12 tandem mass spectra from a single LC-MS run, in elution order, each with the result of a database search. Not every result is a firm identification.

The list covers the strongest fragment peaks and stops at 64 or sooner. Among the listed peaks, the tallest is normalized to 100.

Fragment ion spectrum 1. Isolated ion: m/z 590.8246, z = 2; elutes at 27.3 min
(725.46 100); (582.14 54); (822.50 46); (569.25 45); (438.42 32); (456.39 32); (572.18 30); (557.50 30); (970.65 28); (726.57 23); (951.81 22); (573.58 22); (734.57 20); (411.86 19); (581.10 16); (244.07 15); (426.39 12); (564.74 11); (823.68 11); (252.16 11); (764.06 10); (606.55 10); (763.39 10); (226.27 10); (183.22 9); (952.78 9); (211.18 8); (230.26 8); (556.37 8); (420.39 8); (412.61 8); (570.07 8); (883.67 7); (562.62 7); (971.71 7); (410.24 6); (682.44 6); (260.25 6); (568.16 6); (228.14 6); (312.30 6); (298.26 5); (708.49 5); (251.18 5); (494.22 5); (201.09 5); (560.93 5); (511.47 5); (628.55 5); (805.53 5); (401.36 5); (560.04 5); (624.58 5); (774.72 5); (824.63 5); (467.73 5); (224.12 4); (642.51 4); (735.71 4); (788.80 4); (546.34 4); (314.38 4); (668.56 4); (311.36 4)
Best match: PLSGTPAPNK(carb)R
Estimated confidence: strong
Alternative assignments: -
Modified residues: carbamylation on K10; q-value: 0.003; From protein: Myozenin-1 (Myoz1, Q9JK37); Organism: Mus musculus
Matched peaks:
(725.46 100) [y6]; (582.14 54) [parent-H2O^2+]; (822.50 46) [?]; (569.25 45) [?]; (438.42 32) [b5-H2O]; (456.39 32) [b5]; (572.18 30) [?]; (557.50 30) [y4]; (970.65 28) [y9]; (726.57 23) [y6 M+1]; (951.81 22) [?]; (573.58 22) [?]; (734.57 20) [?]; (411.86 19) [?]; (581.10 16) [?]; (244.07 15) [?]; (426.39 12) [?]; (564.74 11) [?]; (823.68 11) [?]; (252.16 11) [?]; (764.06 10) [?]; (606.55 10) [b7-H2O]; (763.39 10) [?]; (226.27 10) [?]; (183.22 9) [a2]; (952.78 9) [?]; (211.18 8) [b2]; (230.26 8) [?]; (556.37 8) [?]; (420.39 8) [?]; (412.61 8) [?]; (570.07 8) [?]; (883.67 7) [y8]; (562.62 7) [?]; (971.71 7) [y9 M+1]; (410.24 6) [?]; (682.44 6) [?]; (260.25 6) [?]; (568.16 6) [?]; (228.14 6) [?]; (312.30 6) [?]; (298.26 5) [b3]; (708.49 5) [y6-NH3]; (251.18 5) [?]; (494.22 5) [?]; (201.09 5) [?]; (560.93 5) [?]; (511.47 5) [?]; (628.55 5) [y5]; (805.53 5) [?]; (401.36 5) [?]; (560.04 5) [?]; (624.58 5) [b7]; (774.72 5) [?]; (824.63 5) [?]; (467.73 5) [?]; (224.12 4) [?]; (642.51 4) [?]; (735.71 4) [?]; (788.80 4) [?]; (546.34 4) [?]; (314.38 4) [?]; (668.56 4) [?]; (311.36 4) [?]

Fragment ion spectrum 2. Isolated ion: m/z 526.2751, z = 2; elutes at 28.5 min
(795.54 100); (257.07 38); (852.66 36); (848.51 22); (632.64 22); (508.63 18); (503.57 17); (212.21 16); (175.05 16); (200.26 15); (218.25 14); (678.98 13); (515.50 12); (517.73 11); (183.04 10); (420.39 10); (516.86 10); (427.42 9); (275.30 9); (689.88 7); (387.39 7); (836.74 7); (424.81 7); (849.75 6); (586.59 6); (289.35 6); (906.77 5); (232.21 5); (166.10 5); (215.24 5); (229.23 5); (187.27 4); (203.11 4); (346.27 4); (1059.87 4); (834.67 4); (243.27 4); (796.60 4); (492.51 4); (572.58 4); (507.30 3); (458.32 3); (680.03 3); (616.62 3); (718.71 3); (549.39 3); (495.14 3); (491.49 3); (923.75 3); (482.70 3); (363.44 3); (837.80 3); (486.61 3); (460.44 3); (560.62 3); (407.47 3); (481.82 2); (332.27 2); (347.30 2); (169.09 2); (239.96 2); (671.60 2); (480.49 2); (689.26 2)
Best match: (cam)-AQYETIAAK
Estimated confidence: weak
Alternative assignments: AQYE(cam)TIAAK (very weak)
Matched peaks for the leading candidate:
(795.54 100) [y7]; (257.07 38) [b2]; (852.66 36) [?]; (848.51 22) [?]; (632.64 22) [y6]; (508.63 18) [?]; (503.57 17) [y5]; (212.21 16) [?]; (175.05 16) [?]; (200.26 15) [y2-H2O]; (218.25 14) [y2]; (678.98 13) [?]; (515.50 12) [?]; (517.73 11) [parent-H2O^2+]; (183.04 10) [?]; (420.39 10) [b3]; (516.86 10) [?]; (427.42 9) [?]; (275.30 9) [?]; (689.88 7) [?]; (387.39 7) [?]; (836.74 7) [?]; (424.81 7) [?]; (849.75 6) [?]; (586.59 6) [?]; (289.35 6) [y3]; (906.77 5) [?]; (232.21 5) [?]; (166.10 5) [?]; (215.24 5) [?]; (229.23 5) [a2]; (187.27 4) [?]; (203.11 4) [?]; (346.27 4) [?]; (1059.87 4) [?]; (834.67 4) [b7]; (243.27 4) [?]; (796.60 4) [y7 M+1]; (492.51 4) [?]; (572.58 4) [?]; (507.30 3) [?]; (458.32 3) [?]; (680.03 3) [?]; (616.62 3) [?]; (718.71 3) [?]; (549.39 3) [b4]; (495.14 3) [?]; (491.49 3) [?]; (923.75 3) [y8]; (482.70 3) [?]; (363.44 3) [?]; (837.80 3) [?]; (486.61 3) [?]; (460.44 3) [?]; (560.62 3) [?]; (407.47 3) [?]; (481.82 2) [?]; (332.27 2) [?]; (347.30 2) [?]; (169.09 2) [?]; (239.96 2) [?]; (671.60 2) [?]; (480.49 2) [?]; (689.26 2) [?]

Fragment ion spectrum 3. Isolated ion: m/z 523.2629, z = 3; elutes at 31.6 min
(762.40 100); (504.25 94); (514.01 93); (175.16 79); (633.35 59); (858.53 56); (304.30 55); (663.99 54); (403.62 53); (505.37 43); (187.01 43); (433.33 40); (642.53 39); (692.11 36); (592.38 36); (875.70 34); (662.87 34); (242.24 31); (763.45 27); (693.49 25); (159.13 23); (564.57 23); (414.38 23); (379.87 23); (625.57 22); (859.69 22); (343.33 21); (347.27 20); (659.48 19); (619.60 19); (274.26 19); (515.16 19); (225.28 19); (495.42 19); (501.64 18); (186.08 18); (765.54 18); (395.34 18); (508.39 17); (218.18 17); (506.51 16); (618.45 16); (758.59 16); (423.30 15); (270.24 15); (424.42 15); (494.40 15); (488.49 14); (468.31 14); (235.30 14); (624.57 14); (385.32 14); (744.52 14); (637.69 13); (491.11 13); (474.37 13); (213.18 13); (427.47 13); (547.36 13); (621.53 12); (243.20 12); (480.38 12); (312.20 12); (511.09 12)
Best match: (cam)-KIQHELEEAEER
Estimated confidence: weak
Alternative assignments: K(cam)IQHELEEAEER (very weak)
Matched peaks for the leading candidate:
(762.40 100) [y6]; (504.25 94) [y4]; (514.01 93) [?]; (175.16 79) [y1]; (633.35 59) [y5]; (858.53 56) [?]; (304.30 55) [y2]; (663.99 54) [?]; (403.62 53) [b6^2+]; (505.37 43) [y4 M+1]; (187.01 43) [?]; (433.33 40) [y3]; (642.53 39) [?]; (692.11 36) [y11^2+]; (592.38 36) [?]; (875.70 34) [?]; (662.87 34) [?]; (242.24 31) [?]; (763.45 27) [y6 M+1]; (693.49 25) [b5]; (159.13 23) [?]; (564.57 23) [?]; (414.38 23) [?]; (379.87 23) [?]; (625.57 22) [?]; (859.69 22) [?]; (343.33 21) [?]; (347.27 20) [b5^2+]; (659.48 19) [?]; (619.60 19) [?]; (274.26 19) [?]; (515.16 19) [?]; (225.28 19) [?]; (495.42 19) [?]; (501.64 18) [?]; (186.08 18) [?]; (765.54 18) [?]; (395.34 18) [?]; (508.39 17) [?]; (218.18 17) [?]; (506.51 16) [?]; (618.45 16) [?]; (758.59 16) [?]; (423.30 15) [?]; (270.24 15) [?]; (424.42 15) [?]; (494.40 15) [?]; (488.49 14) [?]; (468.31 14) [b7^2+]; (235.30 14) [?]; (624.57 14) [?]; (385.32 14) [?]; (744.52 14) [?]; (637.69 13) [?]; (491.11 13) [?]; (474.37 13) [?]; (213.18 13) [?]; (427.47 13) [b3]; (547.36 13) [?]; (621.53 12) [?]; (243.20 12) [?]; (480.38 12) [?]; (312.20 12) [?]; (511.09 12) [?]

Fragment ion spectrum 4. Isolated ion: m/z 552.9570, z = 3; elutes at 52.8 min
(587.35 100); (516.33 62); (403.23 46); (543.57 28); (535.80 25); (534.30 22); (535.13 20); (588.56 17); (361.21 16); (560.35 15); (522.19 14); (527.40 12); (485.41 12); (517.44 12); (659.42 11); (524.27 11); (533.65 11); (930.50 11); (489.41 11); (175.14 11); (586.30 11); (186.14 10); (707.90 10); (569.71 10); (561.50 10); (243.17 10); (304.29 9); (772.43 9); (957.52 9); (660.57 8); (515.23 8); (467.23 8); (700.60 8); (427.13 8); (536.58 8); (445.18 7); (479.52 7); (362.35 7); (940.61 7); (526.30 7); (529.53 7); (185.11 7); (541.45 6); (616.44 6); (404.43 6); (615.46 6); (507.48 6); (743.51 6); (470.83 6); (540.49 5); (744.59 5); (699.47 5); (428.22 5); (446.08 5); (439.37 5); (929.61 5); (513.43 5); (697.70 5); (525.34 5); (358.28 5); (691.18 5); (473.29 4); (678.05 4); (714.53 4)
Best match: (cam)-ANDDLKENIAIVER
Estimated confidence: moderate
Alternative assignments: -
Matched peaks:
(587.35 100) [y5]; (516.33 62) [y4]; (403.23 46) [y3]; (543.57 28) [?]; (535.80 25) [b9^2+]; (534.30 22) [?]; (535.13 20) [?]; (588.56 17) [?]; (361.21 16) [?]; (560.35 15) [?]; (522.19 14) [?]; (527.40 12) [?]; (485.41 12) [?]; (517.44 12) [y4 M+1]; (659.42 11) [?]; (524.27 11) [?]; (533.65 11) [?]; (930.50 11) [?]; (489.41 11) [?]; (175.14 11) [y1]; (586.30 11) [b5]; (186.14 10) [?]; (707.90 10) [y12^2+]; (569.71 10) [?]; (561.50 10) [?]; (243.17 10) [b2]; (304.29 9) [y2]; (772.43 9) [?]; (957.52 9) [b8]; (660.57 8) [?]; (515.23 8) [?]; (467.23 8) [?]; (700.60 8) [y6]; (427.13 8) [?]; (536.58 8) [?]; (445.18 7) [a4]; (479.52 7) [?]; (362.35 7) [?]; (940.61 7) [?]; (526.30 7) [?]; (529.53 7) [?]; (185.11 7) [?]; (541.45 6) [?]; (616.44 6) [?]; (404.43 6) [?]; (615.46 6) [?]; (507.48 6) [?]; (743.51 6) [?]; (470.83 6) [?]; (540.49 5) [?]; (744.59 5) [?]; (699.47 5) [?]; (428.22 5) [?]; (446.08 5) [?]; (439.37 5) [?]; (929.61 5) [?]; (513.43 5) [?]; (697.70 5) [?]; (525.34 5) [?]; (358.28 5) [?]; (691.18 5) [?]; (473.29 4) [b4]; (678.05 4) [?]; (714.53 4) [?]

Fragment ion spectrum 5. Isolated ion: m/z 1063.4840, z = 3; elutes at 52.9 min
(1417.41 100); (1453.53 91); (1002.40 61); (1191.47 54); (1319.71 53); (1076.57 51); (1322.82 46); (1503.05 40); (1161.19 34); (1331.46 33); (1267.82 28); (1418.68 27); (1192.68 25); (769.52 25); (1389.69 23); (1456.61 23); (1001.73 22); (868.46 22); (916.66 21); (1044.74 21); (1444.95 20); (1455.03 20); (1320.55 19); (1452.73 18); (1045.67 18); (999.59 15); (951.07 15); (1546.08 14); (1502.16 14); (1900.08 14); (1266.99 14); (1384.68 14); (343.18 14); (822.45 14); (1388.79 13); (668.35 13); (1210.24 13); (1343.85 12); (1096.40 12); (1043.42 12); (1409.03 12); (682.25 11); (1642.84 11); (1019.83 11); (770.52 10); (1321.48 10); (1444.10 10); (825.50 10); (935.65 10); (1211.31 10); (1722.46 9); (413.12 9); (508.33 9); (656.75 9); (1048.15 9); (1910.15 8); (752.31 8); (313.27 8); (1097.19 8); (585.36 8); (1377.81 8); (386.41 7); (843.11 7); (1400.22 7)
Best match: AIVAGDQN(deam)VEYKGTVWHKDC(cam)FTC(cam)SNC(cam)K
Estimated confidence: very weak
Alternative assignments: AIVAGDQ(deam)NVEYKGTVWHKDC(cam)FTC(cam)SNC(cam)K (very weak); AIVAGDQNVEYKGTVWHKDC(cam)FTC(cam)SNC(cam)K as its M+1 isotope (very weak)
Matched peaks for the leading candidate:
(1417.41 100) [y23^2+]; (1453.53 91) [y24^2+]; (1002.40 61) [y25^3+]; (1191.47 54) [y9]; (1319.71 53) [y10]; (1076.57 51) [y8]; (1322.82 46) [y21-H2O^2+]; (1503.05 40) [y25^2+]; (1161.19 34) [?]; (1331.46 33) [y21^2+]; (1267.82 28) [y20^2+]; (1418.68 27) [?]; (1192.68 25) [?]; (769.52 25) [y6]; (1389.69 23) [?]; (1456.61 23) [y11]; (1001.73 22) [?]; (868.46 22) [?]; (916.66 21) [y7]; (1044.74 21) [?]; (1444.95 20) [?]; (1455.03 20) [?]; (1320.55 19) [y10 M+1]; (1452.73 18) [?]; (1045.67 18) [?]; (999.59 15) [b18^2+]; (951.07 15) [?]; (1546.08 14) [?]; (1502.16 14) [?]; (1900.08 14) [y15]; (1266.99 14) [?]; (1384.68 14) [b24^2+]; (343.18 14) [?]; (822.45 14) [?]; (1388.79 13) [?]; (668.35 13) [y5]; (1210.24 13) [y19^2+]; (1343.85 12) [?]; (1096.40 12) [y17^2+]; (1043.42 12) [?]; (1409.03 12) [?]; (682.25 11) [?]; (1642.84 11) [y12]; (1019.83 11) [?]; (770.52 10) [?]; (1321.48 10) [?]; (1444.10 10) [?]; (825.50 10) [?]; (935.65 10) [b17^2+]; (1211.31 10) [?]; (1722.46 9) [?]; (413.12 9) [?]; (508.33 9) [y4]; (656.75 9) [?]; (1048.15 9) [b19-H2O^2+]; (1910.15 8) [?]; (752.31 8) [?]; (313.27 8) [?]; (1097.19 8) [?]; (585.36 8) [?]; (1377.81 8) [?]; (386.41 7) [?]; (843.11 7) [?]; (1400.22 7) [?]

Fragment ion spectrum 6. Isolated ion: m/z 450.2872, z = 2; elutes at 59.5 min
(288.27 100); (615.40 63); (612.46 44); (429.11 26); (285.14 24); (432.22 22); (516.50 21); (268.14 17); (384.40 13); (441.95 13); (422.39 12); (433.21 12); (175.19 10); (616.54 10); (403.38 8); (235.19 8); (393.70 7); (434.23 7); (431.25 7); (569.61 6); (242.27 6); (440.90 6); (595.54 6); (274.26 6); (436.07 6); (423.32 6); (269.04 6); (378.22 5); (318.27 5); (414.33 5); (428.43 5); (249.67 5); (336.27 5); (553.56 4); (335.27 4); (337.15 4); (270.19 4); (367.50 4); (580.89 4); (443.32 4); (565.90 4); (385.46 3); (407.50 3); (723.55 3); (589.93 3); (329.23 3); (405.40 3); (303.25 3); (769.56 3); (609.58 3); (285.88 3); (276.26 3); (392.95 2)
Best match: LK(carb)VLDLR
Estimated confidence: moderate
Alternative assignments: (carb)-LKVLDLR (very weak)
Matched peaks for the leading candidate:
(288.27 100) [y2]; (615.40 63) [y5]; (612.46 44) [b5]; (429.11 26) [?]; (285.14 24) [b2]; (432.22 22) [?]; (516.50 21) [y4]; (268.14 17) [b2-NH3]; (384.40 13) [b3]; (441.95 13) [?]; (422.39 12) [?]; (433.21 12) [?]; (175.19 10) [y1]; (616.54 10) [y5 M+1]; (403.38 8) [y3]; (235.19 8) [?]; (393.70 7) [?]; (434.23 7) [?]; (431.25 7) [?]; (569.61 6) [?]; (242.27 6) [?]; (440.90 6) [?]; (595.54 6) [?]; (274.26 6) [?]; (436.07 6) [?]; (423.32 6) [?]; (269.04 6) [?]; (378.22 5) [?]; (318.27 5) [?]; (414.33 5) [?]; (428.43 5) [?]; (249.67 5) [?]; (336.27 5) [?]; (553.56 4) [?]; (335.27 4) [?]; (337.15 4) [?]; (270.19 4) [?]; (367.50 4) [?]; (580.89 4) [?]; (443.32 4) [?]; (565.90 4) [?]; (385.46 3) [b3 M+1]; (407.50 3) [?]; (723.55 3) [?]; (589.93 3) [?]; (329.23 3) [?]; (405.40 3) [?]; (303.25 3) [?]; (769.56 3) [y6-NH3]; (609.58 3) [?]; (285.88 3) [?]; (276.26 3) [?]; (392.95 2) [?]

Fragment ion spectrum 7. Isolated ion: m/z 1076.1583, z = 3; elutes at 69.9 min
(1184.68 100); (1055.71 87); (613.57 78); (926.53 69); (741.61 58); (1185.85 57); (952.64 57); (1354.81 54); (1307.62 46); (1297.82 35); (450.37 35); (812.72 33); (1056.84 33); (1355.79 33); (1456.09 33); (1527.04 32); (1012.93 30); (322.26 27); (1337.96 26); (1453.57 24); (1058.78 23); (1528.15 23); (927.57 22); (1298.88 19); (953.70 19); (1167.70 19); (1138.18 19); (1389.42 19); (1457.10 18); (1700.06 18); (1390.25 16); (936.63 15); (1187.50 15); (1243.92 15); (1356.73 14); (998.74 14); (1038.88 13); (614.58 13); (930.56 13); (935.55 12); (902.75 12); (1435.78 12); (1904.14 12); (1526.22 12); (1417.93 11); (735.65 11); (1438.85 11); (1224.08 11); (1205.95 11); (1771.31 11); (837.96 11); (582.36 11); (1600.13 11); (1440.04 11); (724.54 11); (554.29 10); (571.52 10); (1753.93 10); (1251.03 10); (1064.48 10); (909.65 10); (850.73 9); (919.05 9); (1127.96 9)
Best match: C(cam)NTTPHQIPQEEYTATGLEENAQYQFR as its M+1 isotope
Estimated confidence: moderate
Alternative assignments: C(cam)NTTPHQIPQEEYTATGLEEN(deam)AQYQFR (very weak); C(cam)NTTPHQIPQ(deam)EEYTATGLEENAQYQFR (very weak)
Matched peaks for the leading candidate:
(1184.68 100) [y9]; (1055.71 87) [y8]; (613.57 78) [y4]; (926.53 69) [y7]; (741.61 58) [y5]; (1185.85 57) [y9 M+1]; (952.64 57) [b8]; (1354.81 54) [y11]; (1307.62 46) [?]; (1297.82 35) [y10]; (450.37 35) [y3]; (812.72 33) [y6]; (1056.84 33) [y8 M+1]; (1355.79 33) [y11 M+1]; (1456.09 33) [y12]; (1527.04 32) [y13]; (1012.93 30) [b18-H2O^2+]; (322.26 27) [y2]; (1337.96 26) [?]; (1453.57 24) [?]; (1058.78 23) [?]; (1528.15 23) [y13 M+1]; (927.57 22) [y7 M+1]; (1298.88 19) [y10 M+1]; (953.70 19) [b8 M+1]; (1167.70 19) [y9-NH3]; (1138.18 19) [?]; (1389.42 19) [?]; (1457.10 18) [y12 M+1]; (1700.06 18) [b14]; (1390.25 16) [?]; (936.63 15) [b16^2+]; (1187.50 15) [?]; (1243.92 15) [?]; (1356.73 14) [?]; (998.74 14) [?]; (1038.88 13) [?]; (614.58 13) [y4 M+1]; (930.56 13) [?]; (935.55 12) [b8-NH3]; (902.75 12) [?]; (1435.78 12) [b12]; (1904.14 12) [?]; (1526.22 12) [b26^2+]; (1417.93 11) [?]; (735.65 11) [?]; (1438.85 11) [y12-NH3]; (1224.08 11) [?]; (1205.95 11) [?]; (1771.31 11) [?]; (837.96 11) [?]; (582.36 11) [?]; (1600.13 11) [?]; (1440.04 11) [y12-NH3 M+1]; (724.54 11) [y5-NH3]; (554.29 10) [?]; (571.52 10) [?]; (1753.93 10) [?]; (1251.03 10) [?]; (1064.48 10) [?]; (909.65 10) [y7-NH3]; (850.73 9) [b14^2+]; (919.05 9) [?]; (1127.96 9) [?]

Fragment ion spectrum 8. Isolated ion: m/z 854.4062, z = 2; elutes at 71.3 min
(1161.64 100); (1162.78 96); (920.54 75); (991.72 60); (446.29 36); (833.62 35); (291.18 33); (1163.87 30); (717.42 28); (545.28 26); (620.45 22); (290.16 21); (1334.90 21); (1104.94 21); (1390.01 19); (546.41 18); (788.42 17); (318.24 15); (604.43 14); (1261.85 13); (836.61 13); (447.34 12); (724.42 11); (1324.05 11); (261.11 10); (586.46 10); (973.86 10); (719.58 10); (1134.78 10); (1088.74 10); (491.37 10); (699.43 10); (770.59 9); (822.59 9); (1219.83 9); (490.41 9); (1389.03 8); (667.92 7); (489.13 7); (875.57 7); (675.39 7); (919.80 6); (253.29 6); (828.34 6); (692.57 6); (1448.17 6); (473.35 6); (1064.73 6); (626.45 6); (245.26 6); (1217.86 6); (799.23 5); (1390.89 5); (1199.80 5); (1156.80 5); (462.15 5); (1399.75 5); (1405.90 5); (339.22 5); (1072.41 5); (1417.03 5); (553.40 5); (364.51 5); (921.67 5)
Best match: no peptide assigned

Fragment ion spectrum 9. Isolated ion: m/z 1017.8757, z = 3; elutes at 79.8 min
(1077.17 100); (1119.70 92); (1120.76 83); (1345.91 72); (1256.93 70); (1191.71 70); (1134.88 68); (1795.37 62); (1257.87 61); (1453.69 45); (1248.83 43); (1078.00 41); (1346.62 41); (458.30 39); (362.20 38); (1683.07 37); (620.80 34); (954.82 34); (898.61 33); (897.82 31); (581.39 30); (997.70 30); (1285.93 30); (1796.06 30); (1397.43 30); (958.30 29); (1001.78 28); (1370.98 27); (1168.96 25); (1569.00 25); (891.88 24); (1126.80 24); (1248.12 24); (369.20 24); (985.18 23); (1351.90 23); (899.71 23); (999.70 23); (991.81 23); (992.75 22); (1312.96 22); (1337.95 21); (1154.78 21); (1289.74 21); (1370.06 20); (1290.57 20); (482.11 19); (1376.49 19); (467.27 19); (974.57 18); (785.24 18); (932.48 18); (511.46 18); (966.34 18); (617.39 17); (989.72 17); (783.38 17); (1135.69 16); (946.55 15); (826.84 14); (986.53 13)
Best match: VAEQELLDASERVQLLHTQN(deam)TSLINTK
Estimated confidence: weak
Alternative assignments: VAEQELLDASERVQLLHTQ(deam)NTSLINTK (very weak); VAEQELLDASERVQLLHTQNTSLIN(deam)TK (very weak)
Matched peaks for the leading candidate:
(1077.17 100) [?]; (1119.70 92) [?]; (1120.76 83) [?]; (1345.91 72) [b24^2+]; (1256.93 70) [?]; (1191.71 70) [y21^2+]; (1134.88 68) [?]; (1795.37 62) [?]; (1257.87 61) [?]; (1453.69 45) [b26^2+]; (1248.83 43) [?]; (1078.00 41) [?]; (1346.62 41) [?]; (458.30 39) [?]; (362.20 38) [y3]; (1683.07 37) [?]; (620.80 34) [?]; (954.82 34) [?]; (898.61 33) [b8]; (897.82 31) [b24^3+ or b16^2+]; (581.39 30) [?]; (997.70 30) [?]; (1285.93 30) [?]; (1796.06 30) [?]; (1397.43 30) [?]; (958.30 29) [?]; (1001.78 28) [y9-H2O]; (1370.98 27) [y12]; (1168.96 25) [?]; (1569.00 25) [b14]; (891.88 24) [?]; (1126.80 24) [?]; (1248.12 24) [y22^2+]; (369.20 24) [?]; (985.18 23) [y26^3+]; (1351.90 23) [?]; (899.71 23) [b8 M+1]; (999.70 23) [?]; (991.81 23) [?]; (992.75 22) [?]; (1312.96 22) [y23^2+]; (1337.95 21) [?]; (1154.78 21) [?]; (1289.74 21) [?]; (1370.06 20) [?]; (1290.57 20) [?]; (482.11 19) [?]; (1376.49 19) [?]; (467.27 19) [?]; (974.57 18) [?]; (785.24 18) [b14^2+]; (932.48 18) [?]; (511.46 18) [?]; (966.34 18) [?]; (617.39 17) [?]; (989.72 17) [y17-H2O^2+]; (783.38 17) [b7]; (1135.69 16) [?]; (946.55 15) [?]; (826.84 14) [?]; (986.53 13) [?]

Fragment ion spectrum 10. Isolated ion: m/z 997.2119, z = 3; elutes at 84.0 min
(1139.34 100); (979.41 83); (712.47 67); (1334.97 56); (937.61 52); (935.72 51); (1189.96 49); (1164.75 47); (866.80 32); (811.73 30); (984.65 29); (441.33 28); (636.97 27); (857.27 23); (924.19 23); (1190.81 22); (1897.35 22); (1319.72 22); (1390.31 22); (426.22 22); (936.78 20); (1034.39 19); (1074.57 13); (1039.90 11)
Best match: AAPELETPLVAPATAVQAPLLPDHPATAAR as its M+1 isotope
Estimated confidence: weak
Alternative assignments: -
Matched peaks:
(1139.34 100) [y23^2+]; (979.41 83) [?]; (712.47 67) [b7]; (1334.97 56) [?]; (937.61 52) [?]; (935.72 51) [y9]; (1189.96 49) [b12 or y24^2+]; (1164.75 47) [?]; (866.80 32) [?]; (811.73 30) [?]; (984.65 29) [y20^2+]; (441.33 28) [?]; (636.97 27) [?]; (857.27 23) [b18-H2O^2+]; (924.19 23) [?]; (1190.81 22) [?]; (1897.35 22) [y19]; (1319.72 22) [?]; (1390.31 22) [?]; (426.22 22) [?]; (936.78 20) [y9 M+1]; (1034.39 19) [y21^2+]; (1074.57 13) [?]; (1039.90 11) [?]

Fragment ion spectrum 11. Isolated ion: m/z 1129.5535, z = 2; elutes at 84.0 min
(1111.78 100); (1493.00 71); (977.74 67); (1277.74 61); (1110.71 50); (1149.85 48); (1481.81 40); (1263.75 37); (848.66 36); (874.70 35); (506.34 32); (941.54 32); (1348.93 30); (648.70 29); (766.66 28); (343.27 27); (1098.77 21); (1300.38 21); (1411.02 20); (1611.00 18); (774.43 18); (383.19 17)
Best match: (cam)-TLAYLFSGAQTAEAEASSGGAAK
Estimated confidence: weak
Alternative assignments: -
Matched peaks:
(1111.78 100) [?]; (1493.00 71) [y17]; (977.74 67) [y11]; (1277.74 61) [y14]; (1110.71 50) [?]; (1149.85 48) [y13]; (1481.81 40) [b14]; (1263.75 37) [b12-H2O]; (848.66 36) [y10]; (874.70 35) [?]; (506.34 32) [b4]; (941.54 32) [?]; (1348.93 30) [y15]; (648.70 29) [y8]; (766.66 28) [b6]; (343.27 27) [b3]; (1098.77 21) [?]; (1300.38 21) [?]; (1411.02 20) [b13]; (1611.00 18) [b15]; (774.43 18) [?]; (383.19 17) [?]

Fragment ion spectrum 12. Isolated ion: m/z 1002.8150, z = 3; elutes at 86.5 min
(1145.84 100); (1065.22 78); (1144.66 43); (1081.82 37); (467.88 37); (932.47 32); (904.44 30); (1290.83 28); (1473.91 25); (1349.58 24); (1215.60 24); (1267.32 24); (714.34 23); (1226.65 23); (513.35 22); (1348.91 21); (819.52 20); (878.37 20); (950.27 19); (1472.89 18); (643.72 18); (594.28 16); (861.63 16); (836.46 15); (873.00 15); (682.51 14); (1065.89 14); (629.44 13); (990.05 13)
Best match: YFYDQC(cam)PAVAGYGPIEQLPDYN(deam)RIR
Estimated confidence: weak
Alternative assignments: -
Matched peaks:
(1145.84 100) [y20^2+]; (1065.22 78) [y19^2+]; (1144.66 43) [b9]; (1081.82 37) [?]; (467.88 37) [y7^2+]; (932.47 32) [y16^2+]; (904.44 30) [?]; (1290.83 28) [?]; (1473.91 25) [?]; (1349.58 24) [?]; (1215.60 24) [b10]; (1267.32 24) [y22^2+]; (714.34 23) [?]; (1226.65 23) [?]; (513.35 22) [?]; (1348.91 21) [y23^2+]; (819.52 20) [y6-H2O]; (878.37 20) [?]; (950.27 19) [?]; (1472.89 18) [?]; (643.72 18) [?]; (594.28 16) [?]; (861.63 16) [?]; (836.46 15) [?]; (873.00 15) [?]; (682.51 14) [?]; (1065.89 14) [?]; (629.44 13) [?]; (990.05 13) [?]

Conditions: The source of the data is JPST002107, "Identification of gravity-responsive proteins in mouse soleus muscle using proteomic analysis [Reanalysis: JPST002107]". Material from Mus musculus was analysed. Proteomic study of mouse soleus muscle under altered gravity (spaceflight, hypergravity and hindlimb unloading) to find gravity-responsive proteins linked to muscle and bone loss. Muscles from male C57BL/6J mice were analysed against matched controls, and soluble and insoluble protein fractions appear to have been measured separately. Protein cleavage by trypsin. These are CID spectra acquired on LTQ Orbitrap Elite. The fragment scans are low resolution (about ±0.5 m/z).